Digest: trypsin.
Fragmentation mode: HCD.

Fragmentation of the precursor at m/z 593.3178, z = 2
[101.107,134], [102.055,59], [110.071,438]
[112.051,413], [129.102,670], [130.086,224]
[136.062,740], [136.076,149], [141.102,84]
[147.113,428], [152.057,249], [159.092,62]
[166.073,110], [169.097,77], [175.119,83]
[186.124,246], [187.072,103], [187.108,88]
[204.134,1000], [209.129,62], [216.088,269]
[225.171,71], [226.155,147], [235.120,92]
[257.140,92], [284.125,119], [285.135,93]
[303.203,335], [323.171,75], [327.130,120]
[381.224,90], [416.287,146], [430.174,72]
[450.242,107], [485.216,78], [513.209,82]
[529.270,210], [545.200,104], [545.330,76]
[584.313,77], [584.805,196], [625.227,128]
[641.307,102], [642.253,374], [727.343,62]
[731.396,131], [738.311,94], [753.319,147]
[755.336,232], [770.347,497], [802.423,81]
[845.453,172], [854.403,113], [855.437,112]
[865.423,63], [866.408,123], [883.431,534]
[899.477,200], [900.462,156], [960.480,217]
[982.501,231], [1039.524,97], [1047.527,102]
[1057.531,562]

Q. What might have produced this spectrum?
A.
1. KPDNWEIVGK (confidence 99%)

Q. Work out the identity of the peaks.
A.
a1 101.107
E immonium 102.055
y1-H2O 129.102
y1-NH3 130.086
y1 147.113
W immonium 159.092
y2-H2O 186.124
y2-NH3 187.108
y2 204.134
b2-NH3 209.129
b2 226.155
y3 303.203
b3-H2O 323.171
internal-PDN 327.130
y4 416.287
internal-NWE 430.174
internal-PDNW 513.209
y9^2 529.270
internal-DNWE 545.200
y5 545.330
p-H2O^2 584.313
p-NH3^2 584.805
b5 641.307
internal-PDNWE 642.253
b6-NH3 753.319
internal-PDNWEI 755.336
b6 770.347
y7 845.453
a7 855.437
b7-H2O 865.423
b7-NH3 866.408
b7 883.431
y8 960.480
b8 982.501
b9 1039.524
y9 1057.531

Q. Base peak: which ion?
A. Peak m/z 204.134 -> y2: the last 2 residues (GK), charge 1+.